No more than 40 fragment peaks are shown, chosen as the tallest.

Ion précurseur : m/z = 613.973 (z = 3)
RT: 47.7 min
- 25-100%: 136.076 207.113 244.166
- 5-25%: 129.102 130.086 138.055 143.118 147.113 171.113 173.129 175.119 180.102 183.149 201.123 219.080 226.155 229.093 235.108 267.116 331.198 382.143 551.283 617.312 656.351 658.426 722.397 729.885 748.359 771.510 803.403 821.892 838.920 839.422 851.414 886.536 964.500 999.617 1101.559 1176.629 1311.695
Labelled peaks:
ion	m/z
y1-H2O	129.102
y1-NH3	130.086
immonium Y	136.076
y1	147.113
int. LS-CO	173.129
int. LS	201.123
a2	207.113
int. AM[+15.9949]	219.080
y2-H2O	226.155
b2	235.108
y2	244.166
y3	331.198
b3	382.143
y9++	551.283
y11++	656.351
y12++	729.885
y13++	803.403
y14++	838.920
y14++ M+1	839.422
y7	851.414
y8	964.500
y9	1101.559
y11	1311.695
ID: YAM[+15.9949]FPLHLN[+0.9840]EYLSPK (95%)
PTMs: oxidation on M3 and deamidation on N9
Intensity explained: 73%
Taxon: Tepidanaerobacter acetatoxydans
Measured neutral mass: 1838.897 Da

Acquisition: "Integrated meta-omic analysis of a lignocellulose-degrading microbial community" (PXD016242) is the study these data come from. Sample conditions: organism: SEM1b microbial consortium (Ruminiclostridium thermocellum, Coprothermobacter proteolyticus, Methanothermobacter thermautotrophicus and others); material: cells from culture; medium: spruce cellulose medium; time: 23 h. Protein cleavage by trypsin. Acquired on Q Exactive with HCD.